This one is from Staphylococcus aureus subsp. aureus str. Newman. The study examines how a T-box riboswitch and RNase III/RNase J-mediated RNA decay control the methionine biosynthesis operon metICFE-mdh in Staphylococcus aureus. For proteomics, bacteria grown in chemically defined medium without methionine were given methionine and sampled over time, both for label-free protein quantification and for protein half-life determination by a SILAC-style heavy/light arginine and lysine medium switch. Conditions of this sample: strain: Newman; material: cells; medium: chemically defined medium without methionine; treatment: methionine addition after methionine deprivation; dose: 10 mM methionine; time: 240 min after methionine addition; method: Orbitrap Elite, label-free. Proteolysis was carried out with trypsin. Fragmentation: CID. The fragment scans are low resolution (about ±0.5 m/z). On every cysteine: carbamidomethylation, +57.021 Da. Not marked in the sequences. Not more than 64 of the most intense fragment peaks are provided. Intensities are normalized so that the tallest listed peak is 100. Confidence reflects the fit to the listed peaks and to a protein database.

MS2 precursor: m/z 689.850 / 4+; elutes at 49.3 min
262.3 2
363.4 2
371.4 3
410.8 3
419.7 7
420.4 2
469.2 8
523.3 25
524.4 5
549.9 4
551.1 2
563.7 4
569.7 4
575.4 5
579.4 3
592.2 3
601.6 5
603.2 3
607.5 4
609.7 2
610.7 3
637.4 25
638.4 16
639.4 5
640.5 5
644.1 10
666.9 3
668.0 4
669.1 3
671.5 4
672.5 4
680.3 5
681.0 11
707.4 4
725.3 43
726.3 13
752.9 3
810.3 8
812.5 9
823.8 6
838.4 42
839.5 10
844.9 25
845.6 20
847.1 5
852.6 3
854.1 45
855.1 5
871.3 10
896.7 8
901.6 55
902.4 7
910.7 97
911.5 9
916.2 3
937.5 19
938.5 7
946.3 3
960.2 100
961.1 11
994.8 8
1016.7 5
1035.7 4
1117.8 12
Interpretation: ALHHNPVTFSRDEDSIVISDPHAAK
Est. probability: 99%
Not ruled out: -
Formula: C120H186N36O39 | Calculated monoisotopic mass: 2755.3678 Da | Intensity explained: 68% | Backbone bonds with an ion: 8 of 24 | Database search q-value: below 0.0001 | Protein's organism: Staphylococcus aureus | Order taken from the database: A1-H3, H4-E13, S19-D20, P21-K25
Marked peaks:
419.7 → y8^2+
469.2 → y9^2+
523.3 → y5
524.4 → y5 isotope
725.3 → y7
726.3 → y7 isotope
752.9 → b13^2+
810.3 → b14^2+
812.5 → y22^3+
838.4 → y8
839.5 → y8 isotope
844.9 → b15-18^2+
854.1 → b15^2+
901.6 → b16-18^2+
910.7 → b16^2+
937.5 → y9
938.5 → y9 isotope
960.2 → b17^2+
1016.7 → b18^2+
1117.8 → b20^2+